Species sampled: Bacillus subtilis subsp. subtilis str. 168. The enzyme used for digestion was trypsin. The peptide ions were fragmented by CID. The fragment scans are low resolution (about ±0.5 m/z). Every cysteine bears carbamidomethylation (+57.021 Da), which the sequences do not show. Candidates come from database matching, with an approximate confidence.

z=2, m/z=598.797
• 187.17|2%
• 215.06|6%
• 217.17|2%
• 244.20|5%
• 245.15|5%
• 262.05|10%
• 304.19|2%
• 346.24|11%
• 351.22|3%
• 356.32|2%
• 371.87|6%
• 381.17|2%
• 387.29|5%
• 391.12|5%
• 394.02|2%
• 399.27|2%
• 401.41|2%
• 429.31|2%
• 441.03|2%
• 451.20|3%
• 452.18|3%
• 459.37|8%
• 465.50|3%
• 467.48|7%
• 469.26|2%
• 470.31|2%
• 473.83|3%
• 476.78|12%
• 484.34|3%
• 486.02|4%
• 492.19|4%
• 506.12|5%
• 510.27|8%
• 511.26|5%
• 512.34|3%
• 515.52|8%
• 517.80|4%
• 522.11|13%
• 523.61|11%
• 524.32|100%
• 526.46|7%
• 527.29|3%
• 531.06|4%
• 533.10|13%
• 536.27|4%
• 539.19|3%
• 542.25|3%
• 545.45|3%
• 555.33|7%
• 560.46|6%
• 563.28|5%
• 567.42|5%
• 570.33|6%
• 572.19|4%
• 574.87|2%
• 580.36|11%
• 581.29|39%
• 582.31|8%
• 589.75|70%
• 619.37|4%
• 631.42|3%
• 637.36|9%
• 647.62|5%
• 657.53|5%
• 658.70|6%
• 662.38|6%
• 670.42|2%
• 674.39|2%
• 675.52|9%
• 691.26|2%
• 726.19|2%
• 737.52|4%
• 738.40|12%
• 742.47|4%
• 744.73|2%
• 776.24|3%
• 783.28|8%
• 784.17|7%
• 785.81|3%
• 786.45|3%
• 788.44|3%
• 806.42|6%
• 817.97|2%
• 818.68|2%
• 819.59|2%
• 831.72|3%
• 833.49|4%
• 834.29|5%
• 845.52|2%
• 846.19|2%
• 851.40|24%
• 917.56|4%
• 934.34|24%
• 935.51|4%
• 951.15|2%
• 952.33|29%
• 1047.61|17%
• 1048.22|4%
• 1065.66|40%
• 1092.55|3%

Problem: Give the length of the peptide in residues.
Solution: It has 10 residues.

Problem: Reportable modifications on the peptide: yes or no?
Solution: No, there is none to report.

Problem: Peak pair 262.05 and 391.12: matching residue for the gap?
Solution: The step is 129.07; glutamate (E) has residue mass 129.04 and matches it.

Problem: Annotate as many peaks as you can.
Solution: 346.24 [y3 +TLL]; 459.37 [y4 +L]; 560.46 [y5 +T]; 675.52 [y6 +D]; 806.42 [y7 +M]; 262.05 [b2 +NF]; 391.12 [b3 +E]; 522.11 [b4 +M]; 637.36 [b5 +D]; 738.40 [b6 +T]; 851.40 [b7 +L]; 952.33 [b8 +T]; 1065.66 [b9 +L]; 788.44 [y7-18]; 917.56 [y8-18]; 244.20 [b2-18]; 934.34 [b8-18]; 1047.61 [b9-18]; 589.75 [prec-18^2]

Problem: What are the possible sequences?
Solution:
#1 NFEMDTLTLL (99%)

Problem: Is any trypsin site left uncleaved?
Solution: No missed sites.

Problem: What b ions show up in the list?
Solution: b2, b3, b4, b5, b6, b7, b8 and b9.

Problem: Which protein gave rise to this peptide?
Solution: Aspartate-semialdehyde dehydrogenase (asd, Q04797), residues 28 to 37.

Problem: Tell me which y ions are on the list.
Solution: y3, y4, y5, y6 and y7.